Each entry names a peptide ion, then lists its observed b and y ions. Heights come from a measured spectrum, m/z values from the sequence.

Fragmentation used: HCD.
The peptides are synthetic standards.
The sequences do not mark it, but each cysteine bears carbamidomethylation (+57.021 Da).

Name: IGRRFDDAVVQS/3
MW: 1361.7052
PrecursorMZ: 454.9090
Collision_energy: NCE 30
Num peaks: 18
106.0499 146 y1
171.1128 3 b2
234.1084 26 y2
242.1611 3 b4(2+)
327.2139 4 b3
333.1768 2 y3
373.2088 90 b6(2+)
430.7223 316 b7(2+)
466.2408 399 b8(2+)
483.3150 3 b4
515.7751 999 b9(2+)
565.3093 530 b10(2+)
629.3386 140 b11(2+)
745.4104 4 b6
860.4373 3 b7
931.4744 4 b8
1030.5428 11 b9
1129.6113 5 b10

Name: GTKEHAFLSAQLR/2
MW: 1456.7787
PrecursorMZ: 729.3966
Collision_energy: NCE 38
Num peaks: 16
159.0764 60 b2
175.1190 487 y1
287.1714 62 b3
288.2030 83 y2
416.2140 207 b4
487.2987 48 y4
521.7933 146 y9(2+)
553.2729 55 b5
574.3307 305 y5
624.3100 142 b6
687.4148 325 y6
834.4832 718 y7
884.4625 48 b8
905.5203 999 y8
1042.5792 625 y9
1171.6218 303 y10

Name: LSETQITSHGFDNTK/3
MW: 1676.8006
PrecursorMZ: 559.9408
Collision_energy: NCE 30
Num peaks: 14
147.1128 31 y1
201.1234 30 b2
503.7331 9 y9(2+)
560.2751 999 y10(2+)
624.2988 12 y5
624.3044 12 y11(2+)
674.8282 21 y12(2+)
681.3203 7 y6
739.3495 26 y13(2+)
782.8655 47 y14(2+)
818.3792 9 y7
905.4112 6 y8
1006.4589 17 y9
1119.5430 7 y10

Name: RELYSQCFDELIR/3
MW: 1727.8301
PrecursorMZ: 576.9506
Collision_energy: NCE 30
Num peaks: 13
175.1190 318 y1
288.2030 66 y2
399.2350 223 b3
401.2871 212 y3
469.2134 86 b7(2+)
530.3297 401 y4
562.2984 642 b4
645.3566 999 y5
649.3304 242 b5
777.3890 534 b6
792.4250 851 y6
937.4196 237 b7
952.4557 586 y7

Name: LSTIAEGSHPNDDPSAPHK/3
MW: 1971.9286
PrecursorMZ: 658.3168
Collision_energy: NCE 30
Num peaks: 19
147.1128 49 y1
201.1234 141 b2
302.1711 81 b3
318.6768 20 y6(2+)
381.2245 254 y3
452.2616 15 y4
539.2516 88 y10(2+)
607.7811 45 y11(2+)
636.3464 470 y6
651.2971 46 y12(2+)
679.8078 311 y13(2+)
744.3291 291 y14(2+)
751.3734 56 y7
779.8477 999 y15(2+)
836.3897 285 y16(2+)
866.4003 201 y8
886.9136 272 y17(2+)
930.4296 232 y18(2+)
1077.4960 204 y10

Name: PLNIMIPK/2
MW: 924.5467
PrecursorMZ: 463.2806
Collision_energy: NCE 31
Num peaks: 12
147.1128 147 y1
211.1441 259 b2
244.1656 999 y2
325.1870 263 b3
357.2496 106 y3
438.2711 228 b4
488.2901 83 y4
569.3116 235 b5
601.3742 71 y5
682.3956 75 b6
715.4171 420 y6
828.5012 248 y7

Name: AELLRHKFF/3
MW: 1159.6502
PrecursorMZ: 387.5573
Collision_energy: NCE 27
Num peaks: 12
166.0863 676 y1
201.0870 260 b2
313.1547 290 y2
424.2505 186 y6(2+)
424.7587 195 b7(2+)
441.2496 69 y3
480.7925 999 y7(2+)
498.2929 90 b8(2+)
545.3138 606 y8(2+)
734.4097 68 y5
847.4937 73 y6
848.5101 47 b7

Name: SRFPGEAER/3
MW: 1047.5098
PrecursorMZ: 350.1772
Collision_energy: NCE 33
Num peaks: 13
175.1190 999 y1
188.1030 16 y3(2+)
196.1080 9 b3(2+)
244.1404 552 b2
304.1616 201 y2
329.6614 11 y6(2+)
375.1987 416 y3
391.2088 622 b3
504.2412 170 y4
545.2831 276 b5
561.2627 223 y5
658.3155 27 y6
674.3256 43 b6

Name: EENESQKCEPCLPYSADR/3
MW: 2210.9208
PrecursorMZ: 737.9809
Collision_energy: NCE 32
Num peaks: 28
175.1190 93 y1
259.0925 55 b2
290.1459 6 y2
354.6692 149 y6(2+)
361.1830 11 y3
411.2112 9 y7(2+)
448.2150 98 y4
502.1780 10 b4
539.7529 68 y9(2+)
567.7220 10 b9(2+)
611.2784 110 y5
616.2484 8 b10(2+)
708.3311 999 y6
717.2686 9 b6
748.3370 34 y12(2+)
821.4152 119 y7
845.3635 8 b7
855.8823 36 y14(2+)
920.4036 11 y15(2+)
977.4251 44 y16(2+)
981.4459 69 y8
1005.3942 25 b8
1078.4987 245 y9
1134.4368 76 b9
1207.5413 29 y10
1367.5719 39 y11
1391.5203 9 b11
1495.6669 7 y12

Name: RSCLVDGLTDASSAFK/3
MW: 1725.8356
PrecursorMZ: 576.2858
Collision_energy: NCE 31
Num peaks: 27
147.1128 375 y1
183.1128 65 y3(2+)
259.1312 37 b4(2+)
270.1448 43 y5(2+)
294.1812 192 y2
308.6654 87 b5(2+)
365.2183 77 y3
366.1789 56 b6(2+)
394.6896 53 b7(2+)
404.1711 269 b3
413.7007 59 y8(2+)
452.2504 125 y4
470.2427 33 y9(2+)
501.7555 151 b9(2+)
517.2551 605 b4
539.2824 218 y5
594.7875 26 b11(2+)
610.3195 574 y6
616.3235 376 b5
717.3381 30 b14(2+)
725.3464 579 y7
731.3505 280 b6
788.3719 999 b7
826.3941 723 y8
901.4560 309 b8
996.4996 65 y10
1111.5266 113 y11

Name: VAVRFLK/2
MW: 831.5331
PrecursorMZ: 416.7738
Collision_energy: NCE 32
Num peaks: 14
147.1128 209 y1
171.1128 180 b2
213.6448 6 b4(2+)
260.1969 30 y2
287.1790 8 b5(2+)
331.7210 52 y5(2+)
367.2396 146 y6(2+)
407.2653 35 y3
426.2823 140 b4
563.3664 108 y4
573.3508 195 b5
662.4348 518 y5
686.4348 192 b6
733.4719 999 y6